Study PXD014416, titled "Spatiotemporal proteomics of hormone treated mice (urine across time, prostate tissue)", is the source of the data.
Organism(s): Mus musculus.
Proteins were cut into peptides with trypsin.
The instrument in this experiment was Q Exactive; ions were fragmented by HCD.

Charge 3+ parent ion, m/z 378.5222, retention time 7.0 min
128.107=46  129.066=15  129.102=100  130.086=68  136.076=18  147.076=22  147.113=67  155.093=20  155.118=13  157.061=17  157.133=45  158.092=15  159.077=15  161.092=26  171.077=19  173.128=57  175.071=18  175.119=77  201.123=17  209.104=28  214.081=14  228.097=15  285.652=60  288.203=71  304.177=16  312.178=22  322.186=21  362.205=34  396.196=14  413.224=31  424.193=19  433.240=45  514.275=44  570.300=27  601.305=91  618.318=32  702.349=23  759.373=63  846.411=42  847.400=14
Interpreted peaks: y1 +R at 175.12 | y2 +H at 312.18 | y3 +T at 413.22 | y4 +T at 514.28 | y5 +S at 601.31 | y6 +T at 702.35 | y7 +G at 759.37 | y8 +S at 846.41 | b2 +VT at 201.12 | y1-17 at 158.09 | y3-17 at 396.20 | a2 at 173.13
Best hit: VTSSGTSTTHR, 99%
Calculated mass: 1132.5473 Da
Precursor mass error: -2.2 ppm
Share of listed intensity explained: 35%
Backbone bonds with an ion: 9 of 10
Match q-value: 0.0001
Precursor neutral mass: 1132.545 Da
Probably mixed in: ALHASGAK/2 at m/z 377.71, with y1 at 147.11 | b3 at 322.19 | y4 at 362.21 | y5 at 433.24 | y6 at 570.30